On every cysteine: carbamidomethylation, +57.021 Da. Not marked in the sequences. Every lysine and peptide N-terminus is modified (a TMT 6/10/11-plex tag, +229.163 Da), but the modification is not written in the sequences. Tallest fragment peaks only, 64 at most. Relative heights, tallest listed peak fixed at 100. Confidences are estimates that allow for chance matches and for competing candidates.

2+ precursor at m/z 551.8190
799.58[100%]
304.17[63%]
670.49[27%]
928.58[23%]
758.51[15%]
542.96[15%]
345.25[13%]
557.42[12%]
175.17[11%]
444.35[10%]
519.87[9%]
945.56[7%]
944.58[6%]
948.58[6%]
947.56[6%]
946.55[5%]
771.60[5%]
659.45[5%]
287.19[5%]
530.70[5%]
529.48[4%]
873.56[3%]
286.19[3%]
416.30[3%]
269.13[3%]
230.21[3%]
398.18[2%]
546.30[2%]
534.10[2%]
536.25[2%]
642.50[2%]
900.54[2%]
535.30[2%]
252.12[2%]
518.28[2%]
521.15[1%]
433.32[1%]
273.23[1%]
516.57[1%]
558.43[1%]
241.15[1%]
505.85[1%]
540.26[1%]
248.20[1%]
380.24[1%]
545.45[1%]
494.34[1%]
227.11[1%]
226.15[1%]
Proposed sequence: DVLLEER 99%
Molecular formula: C45[13C]4H84N11[15N]O16 | Calculated monoisotopic mass: 1101.6233 Da | Precursor error: +0.2 ppm | Share of listed intensity explained: 79% | Backbone bonds with an ion: 6 of 6 | Order not fixed by the main ion series: none
Ions assigned: y1 = 175.17, y2 = 304.17, y4 = 546.30, y5 = 659.45, y6 = 758.51, b1 = 345.25, b2 = 444.35, b3 = 557.42, b4 = 670.49, b5 = 799.58, b6 = 928.58, y2-H2O = 286.19, y2-NH3 = 287.19, a3 = 529.48, a5 = 771.60, precursor-H2O 2+ = 542.96, b3 M+1 = 558.43

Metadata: The material is from Homo sapiens. Sample conditions: run type: fraction series; strain: Jurkat; material: cells; health: T-cell acute lymphoblastic leukemia cell line; time: 4 hours; tmt channels: vehicle (DMSO) x3, ALV1 1 µM, ALV2 1 µM; fraction: 16. The protein sample was treated with trypsin for digestion. Mass spectrometer: Orbitrap Fusion Lumos. Fragmentation method: CID. The fragment scans are low resolution (about ±0.5 m/z).